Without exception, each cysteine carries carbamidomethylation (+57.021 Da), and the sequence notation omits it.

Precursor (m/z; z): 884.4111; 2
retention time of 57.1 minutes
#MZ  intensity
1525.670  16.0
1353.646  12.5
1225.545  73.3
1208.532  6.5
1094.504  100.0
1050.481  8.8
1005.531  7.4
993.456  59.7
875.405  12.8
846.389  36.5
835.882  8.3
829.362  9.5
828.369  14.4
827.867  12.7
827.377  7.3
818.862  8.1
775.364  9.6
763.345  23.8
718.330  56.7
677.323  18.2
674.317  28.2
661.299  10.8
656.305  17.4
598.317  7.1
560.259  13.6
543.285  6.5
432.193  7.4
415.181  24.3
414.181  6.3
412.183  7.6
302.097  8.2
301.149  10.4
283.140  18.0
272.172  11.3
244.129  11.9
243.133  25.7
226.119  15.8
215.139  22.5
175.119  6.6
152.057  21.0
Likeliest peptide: IEGDKMTFQGTCQRP, 99%
Elemental formula: C73H118N22O25S2; Monoisotopic mass: 1766.8080 Da; Explained intensity: 85%; Protein match: Lipoprotein (SPO2776, Q5LPS3); Location: 113-127; Species: Ruegeria pomeroyi; Precursor neutral mass: 1766.808 Da
Peak labels: a2+ at 215.139; b2+ at 243.133; internal DK at 244.129; y2+ at 272.172; internal GDK at 301.149; internal EGD at 302.097; b4+ at 415.181; internal GDKM at 432.193; y4+ at 560.259; b6-H2O+ at 656.305; y5+ at 661.299; b6+ at 674.317; y11++ at 677.323; y6+ at 718.330; y13++ at 763.345; b7+ at 775.364; y14-H2O++ at 818.862; y14++ at 827.867; y7-H2O+ at 828.369; y7-NH3+ at 829.362; y7+ at 846.389; prec-H2O++ at 875.405; y8+ at 993.456; b9+ at 1050.481; y9+ at 1094.504; y10+ at 1225.545; y11+ at 1353.646; y13+ at 1525.670

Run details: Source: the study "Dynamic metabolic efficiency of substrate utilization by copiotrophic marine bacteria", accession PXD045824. Species in the dataset: Alteromonas macleodii and Ruegeria pomeroyi DSS-3. Experimental condition: strain: DSS-3; material: cells; medium: glucose + acetate. Protease used: trypsin. Note that the instrument was Orbitrap Fusion.